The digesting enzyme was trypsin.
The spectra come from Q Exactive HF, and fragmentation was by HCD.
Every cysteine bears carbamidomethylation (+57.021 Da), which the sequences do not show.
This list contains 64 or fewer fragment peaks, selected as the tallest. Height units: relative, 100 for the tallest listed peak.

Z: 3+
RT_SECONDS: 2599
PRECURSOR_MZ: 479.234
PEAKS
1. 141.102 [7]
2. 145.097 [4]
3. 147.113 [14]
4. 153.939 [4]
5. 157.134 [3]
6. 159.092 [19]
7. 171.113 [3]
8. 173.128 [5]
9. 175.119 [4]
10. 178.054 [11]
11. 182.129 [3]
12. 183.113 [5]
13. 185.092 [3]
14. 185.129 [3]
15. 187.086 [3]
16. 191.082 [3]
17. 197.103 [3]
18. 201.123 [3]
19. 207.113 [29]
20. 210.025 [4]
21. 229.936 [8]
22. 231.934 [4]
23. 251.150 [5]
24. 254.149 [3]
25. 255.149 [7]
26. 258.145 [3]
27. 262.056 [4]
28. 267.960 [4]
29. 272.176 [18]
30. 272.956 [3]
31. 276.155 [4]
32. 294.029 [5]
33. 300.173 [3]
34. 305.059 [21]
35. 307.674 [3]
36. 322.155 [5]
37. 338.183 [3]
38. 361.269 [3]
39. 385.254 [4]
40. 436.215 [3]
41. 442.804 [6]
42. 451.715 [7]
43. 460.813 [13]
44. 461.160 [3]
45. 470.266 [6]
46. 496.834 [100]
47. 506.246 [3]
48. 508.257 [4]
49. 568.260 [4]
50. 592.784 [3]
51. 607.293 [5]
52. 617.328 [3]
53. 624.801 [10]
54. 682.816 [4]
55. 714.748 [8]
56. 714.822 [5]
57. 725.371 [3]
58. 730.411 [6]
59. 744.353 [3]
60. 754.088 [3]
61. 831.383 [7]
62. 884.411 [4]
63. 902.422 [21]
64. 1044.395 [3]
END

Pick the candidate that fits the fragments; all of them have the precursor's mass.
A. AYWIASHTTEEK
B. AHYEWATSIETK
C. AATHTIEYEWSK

A

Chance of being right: 99%
Explained peaks:
147.113 y1
276.155 y2
506.246 y4
607.293 y5
744.353 y6
831.383 y7
902.422 y8
451.715 y8++
508.257 y9++
258.145 y2-H2O
884.411 y8-H2O
592.784 y10-NH3++
207.113 a2
159.092 Imm-W